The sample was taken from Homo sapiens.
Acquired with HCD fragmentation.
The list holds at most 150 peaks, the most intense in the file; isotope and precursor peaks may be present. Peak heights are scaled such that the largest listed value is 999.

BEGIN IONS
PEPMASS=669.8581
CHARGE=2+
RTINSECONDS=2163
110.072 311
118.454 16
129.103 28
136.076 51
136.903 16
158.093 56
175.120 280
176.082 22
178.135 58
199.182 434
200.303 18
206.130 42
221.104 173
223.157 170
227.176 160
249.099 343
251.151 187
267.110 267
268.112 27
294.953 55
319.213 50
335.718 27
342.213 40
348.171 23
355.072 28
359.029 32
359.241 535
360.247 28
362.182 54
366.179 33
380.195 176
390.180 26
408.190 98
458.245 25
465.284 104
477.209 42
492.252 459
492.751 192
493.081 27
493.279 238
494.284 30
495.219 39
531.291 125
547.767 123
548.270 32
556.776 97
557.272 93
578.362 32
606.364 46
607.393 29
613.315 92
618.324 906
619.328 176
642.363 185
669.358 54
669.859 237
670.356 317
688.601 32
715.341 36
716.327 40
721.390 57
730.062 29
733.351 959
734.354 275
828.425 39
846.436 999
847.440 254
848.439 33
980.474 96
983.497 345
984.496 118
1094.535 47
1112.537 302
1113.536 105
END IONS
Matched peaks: y(1) = 175.12; y(3) = 359.24; y(5) = 531.29; y(6) = 618.32; y(7) = 733.35; y(8) = 846.44; y(9) = 983.50; y(9)++ = 492.25; y(10) = 1112.54; y(10)++ = 556.78; y(11)++ = 613.32; b(2) = 227.18; b(4) = 493.28; b(5) = 606.36; b(6) = 721.39; b(9) = 980.47; y(1)-NH3 = 158.09; y(3)-NH3 = 342.21; y(7)-H2O = 715.34; y(7)-NH3 = 716.33; y(8)-H2O = 828.43; y(10)-H2O = 1094.54; y(10)-H2O++ = 547.77; a(2) = 199.18; a(4) = 465.28; p++ = 669.86; int(HL-CO) = 223.16; int(EH-H2O) = 249.10; int(HL) = 251.15; int(EH) = 267.11; int(IEH-H2O) = 362.18; int(HLD) = 366.18; int(IEH) = 380.20; int(EHLD) = 495.22; H immonium = 110.07; int(EH) isotope = 268.11; y(3) isotope = 360.25; y(9)++ isotope = 492.75; b(4) isotope = 494.28; y(10)-H2O++ isotope = 548.27; y(6) isotope = 619.33; p++ isotope = 670.36; y(7) isotope = 734.35; y(8) isotope = 847.44; y(8) 2nd isotope = 848.44; y(9) isotope = 984.50; y(10) isotope = 1113.54
Suggested sequence: LIEHLDSGDLAR
Posterior probability: 99%
Formula: C57H95N17O20; Explained intensity: 88%; Cleavages seen: 9 of 11; Protein match: Small RNA 2'-O-methyltransferase (HENMT1, Q5T8I9); Observed mass: 1337.702 Da